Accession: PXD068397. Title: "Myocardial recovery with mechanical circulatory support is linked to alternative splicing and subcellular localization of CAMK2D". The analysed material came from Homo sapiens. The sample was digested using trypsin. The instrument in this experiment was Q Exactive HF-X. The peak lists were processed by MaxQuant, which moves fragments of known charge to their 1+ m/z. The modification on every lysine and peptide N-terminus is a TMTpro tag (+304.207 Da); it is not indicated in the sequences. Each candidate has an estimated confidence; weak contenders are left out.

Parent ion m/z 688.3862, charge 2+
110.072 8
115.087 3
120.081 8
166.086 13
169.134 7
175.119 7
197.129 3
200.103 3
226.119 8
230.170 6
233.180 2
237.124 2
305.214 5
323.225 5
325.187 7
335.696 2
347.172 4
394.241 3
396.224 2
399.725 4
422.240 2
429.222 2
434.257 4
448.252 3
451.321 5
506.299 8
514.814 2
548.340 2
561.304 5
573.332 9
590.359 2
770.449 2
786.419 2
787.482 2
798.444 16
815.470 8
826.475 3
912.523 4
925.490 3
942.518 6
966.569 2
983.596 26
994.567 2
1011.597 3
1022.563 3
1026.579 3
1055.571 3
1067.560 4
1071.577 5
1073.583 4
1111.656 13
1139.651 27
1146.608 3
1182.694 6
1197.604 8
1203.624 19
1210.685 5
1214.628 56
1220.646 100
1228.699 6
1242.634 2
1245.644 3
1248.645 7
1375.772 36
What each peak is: imm(F) 120.08, y1 166.09, y2 237.12, cleaved tag 305.21, int(QPV) 325.19, y3-H2O 347.17, int(PVQA) 396.22, b4-NH3^2 399.73, int(PQPV) 422.24, b1 434.26, b5-NH3^2 448.25, b6^2 506.30, y5 561.30, b2-NH3 573.33, b2 590.36, y7 786.42, b4-NH3 798.44, b4 815.47, b5 912.52, y8-NH3 925.49, y8 942.52, a6 983.60, b6-NH3 994.57, b6 1011.60, a7 1111.66, b7 1139.65, a8 1182.69, b8 1210.69, p 1375.77
First choice: ERPQPVQAF [confident, 99%]
Modified residues: only the fixed ones | Formula: C56[13C]7H99N15[15N]2O17 | Theoretical neutral mass: 1374.7580 Da | Matched intensity: 44% | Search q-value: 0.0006 | Organism: Homo sapiens | Peptide ends: one end was not made by the enzyme | Stretches of unproven order: P3-Q4